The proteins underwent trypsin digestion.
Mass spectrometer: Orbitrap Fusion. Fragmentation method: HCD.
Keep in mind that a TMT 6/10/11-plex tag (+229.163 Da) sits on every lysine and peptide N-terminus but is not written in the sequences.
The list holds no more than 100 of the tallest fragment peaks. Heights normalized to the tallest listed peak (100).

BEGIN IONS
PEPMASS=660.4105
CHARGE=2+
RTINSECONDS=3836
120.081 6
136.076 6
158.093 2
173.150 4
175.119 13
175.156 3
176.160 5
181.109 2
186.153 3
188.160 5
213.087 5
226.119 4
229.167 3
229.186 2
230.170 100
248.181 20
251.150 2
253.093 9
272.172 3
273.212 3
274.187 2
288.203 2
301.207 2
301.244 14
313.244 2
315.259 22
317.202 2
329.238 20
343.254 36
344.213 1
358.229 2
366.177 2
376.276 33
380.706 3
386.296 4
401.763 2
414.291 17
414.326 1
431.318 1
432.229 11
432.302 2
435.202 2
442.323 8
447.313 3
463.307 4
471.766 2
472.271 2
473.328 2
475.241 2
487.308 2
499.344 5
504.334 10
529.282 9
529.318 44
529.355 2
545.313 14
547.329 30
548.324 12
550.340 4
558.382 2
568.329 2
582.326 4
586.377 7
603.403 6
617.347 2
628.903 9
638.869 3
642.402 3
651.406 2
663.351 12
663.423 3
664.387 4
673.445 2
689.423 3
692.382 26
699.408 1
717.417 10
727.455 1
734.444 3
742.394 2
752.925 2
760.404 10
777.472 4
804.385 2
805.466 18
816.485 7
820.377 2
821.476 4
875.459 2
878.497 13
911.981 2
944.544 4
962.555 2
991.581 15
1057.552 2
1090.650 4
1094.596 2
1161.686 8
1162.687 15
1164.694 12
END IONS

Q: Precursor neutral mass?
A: 1318.806 Da, found by subtracting 1.00728 from the m/z and multiplying the difference by 2.

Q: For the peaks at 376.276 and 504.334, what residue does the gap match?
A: Difference 128.058, in line with glutamine (Q) (residue mass 128.059).

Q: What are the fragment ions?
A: y1 +K 376.28; y2 +Q 504.33; y3 +V 603.40; y4 +M 734.44; y5 +S 821.48; y6 +G 878.50; y7 +L 991.58; b1 +V 329.24; b2 +L 442.32; b3 +G 499.34; b4 +S 586.38; b5 +M 717.42; b6 +V 816.49; b7 +Q 944.54; y2-17 487.31; b5-18 699.41; a1 301.24; a2 414.33; a4 558.38; a5 689.42; prec-18^2+ 651.41; tag ion 230.17

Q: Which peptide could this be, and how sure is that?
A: VLGSMVQK (0.99)

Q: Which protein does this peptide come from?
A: HL05936p (Neos, Q7KLX0), residues 57 to 64.

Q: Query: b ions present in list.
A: b1, b2, b3, b4, b5, b6 and b7.

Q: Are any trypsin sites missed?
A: Count: 0.